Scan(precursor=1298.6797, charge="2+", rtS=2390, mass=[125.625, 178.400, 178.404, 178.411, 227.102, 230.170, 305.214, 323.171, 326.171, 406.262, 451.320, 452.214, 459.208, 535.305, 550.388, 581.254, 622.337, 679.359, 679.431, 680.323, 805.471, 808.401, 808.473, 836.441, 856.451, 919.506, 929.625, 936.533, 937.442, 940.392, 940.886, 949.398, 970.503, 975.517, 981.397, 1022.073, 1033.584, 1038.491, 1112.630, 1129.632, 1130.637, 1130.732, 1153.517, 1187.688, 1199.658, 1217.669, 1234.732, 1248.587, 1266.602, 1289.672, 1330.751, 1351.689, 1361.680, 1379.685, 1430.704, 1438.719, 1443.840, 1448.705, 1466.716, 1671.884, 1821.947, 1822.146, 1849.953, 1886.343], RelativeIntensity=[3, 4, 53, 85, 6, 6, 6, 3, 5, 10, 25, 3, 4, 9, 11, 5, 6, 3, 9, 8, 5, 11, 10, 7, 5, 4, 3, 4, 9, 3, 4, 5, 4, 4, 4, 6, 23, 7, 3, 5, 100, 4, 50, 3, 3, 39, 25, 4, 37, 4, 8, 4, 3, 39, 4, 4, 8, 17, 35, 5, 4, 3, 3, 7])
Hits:
1. [TMTpro]-TESGEETDLISPPQEEVK[TMTpro] (confident, 99%)
PTMs: a TMTpro tag on the N-terminus and a TMTpro tag on K18; Molecular formula: C99[13C]14H184N22[15N]4O42; Calculated mass: 2595.3413 Da; Explained intensity: 66%; Backbone bonds with an ion: 17 of 17; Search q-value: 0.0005; Protein's organism: Homo sapiens; Measured neutral mass: 2595.345 Da; Stretches of unproven order: none
Interpreted peaks: tag ion at 305.214; internal-PPQ at 323.171; b1 at 406.262; y1 at 451.320; internal-PPQE at 452.214; internal-ETDL at 459.208; b2 at 535.305; y2 at 550.388; internal-PPQEE at 581.254; b3 at 622.337; b4 at 679.359; y3 at 679.431; internal-PPQEEV at 680.323; b5 at 808.401; y4 at 808.473; y5-17 at 919.506; y5 at 936.533; b6 at 937.442; y6 at 1033.584; b7 at 1038.491; y7-18 at 1112.630; y7 at 1130.637; b8 at 1153.517; y8-18 at 1199.658; y8 at 1217.669; b9-18 at 1248.587; b9 at 1266.602; precursor-18(2+) at 1289.672; y9 at 1330.751; a10 at 1351.689; b10-18 at 1361.680; b10 at 1379.685; a11 at 1438.719; y10 at 1443.840; b11-18 at 1448.705; b11 at 1466.716

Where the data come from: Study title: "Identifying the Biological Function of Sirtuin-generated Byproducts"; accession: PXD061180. Material from Homo sapiens was analysed. Conditions of this sample: strain: HCT116; material: cell lysate; extract: soluble fraction after 48-58 °C heat gradient; multiplexed treatments: water control, O-acetyl-ADP-ribose, ADP-ribose, nicotinamide, NAD, AMP (1 mM each). Digestion protease: trypsin. Spectra were acquired by HCD fragmentation; the instrument was Orbitrap Fusion Lumos.